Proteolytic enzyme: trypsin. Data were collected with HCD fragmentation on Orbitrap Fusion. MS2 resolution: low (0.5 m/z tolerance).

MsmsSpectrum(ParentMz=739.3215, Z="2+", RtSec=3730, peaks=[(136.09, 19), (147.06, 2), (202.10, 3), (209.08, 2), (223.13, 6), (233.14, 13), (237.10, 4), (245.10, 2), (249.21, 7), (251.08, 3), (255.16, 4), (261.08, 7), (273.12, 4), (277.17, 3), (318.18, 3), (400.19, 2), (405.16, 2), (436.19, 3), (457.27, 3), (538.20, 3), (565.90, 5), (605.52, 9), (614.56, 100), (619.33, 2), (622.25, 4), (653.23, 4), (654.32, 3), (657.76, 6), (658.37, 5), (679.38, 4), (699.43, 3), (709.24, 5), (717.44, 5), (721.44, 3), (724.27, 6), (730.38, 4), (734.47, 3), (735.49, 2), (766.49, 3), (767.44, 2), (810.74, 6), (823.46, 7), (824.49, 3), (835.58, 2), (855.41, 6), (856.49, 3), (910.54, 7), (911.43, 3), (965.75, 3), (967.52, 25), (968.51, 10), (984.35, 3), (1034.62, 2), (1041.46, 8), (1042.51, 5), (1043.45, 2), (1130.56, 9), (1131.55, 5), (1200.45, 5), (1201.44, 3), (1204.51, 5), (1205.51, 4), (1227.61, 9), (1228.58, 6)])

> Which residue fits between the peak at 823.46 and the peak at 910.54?
The residue mass of serine (S) is 87.03, which matches the gap of 87.08.

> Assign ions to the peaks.
436.19 is y4 | 622.25 is y5 +W | 679.38 is y6 +G | 766.49 is y7 +S | 823.46 is y8 +G | 910.54 is y9 +S | 967.52 is y10 +G | 1130.56 is y11 +Y | 1227.61 is y12 +P | 614.56 is y12++ | 251.08 is b2 +YS | 1042.51 is b10 | 245.10 is y2-NH3 | 605.52 is y12-H2O++ | 233.14 is b2-H2O | 223.13 is a2 | 730.38 is p-H2O++ | 824.49 is y8 13C | 911.43 is y9 13C | 968.51 is y10 13C | 1043.45 is b10 13C | 1131.55 is y11 13C | 1228.58 is y12 13C

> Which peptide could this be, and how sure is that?
YSPYGSGSGWSSSR 99%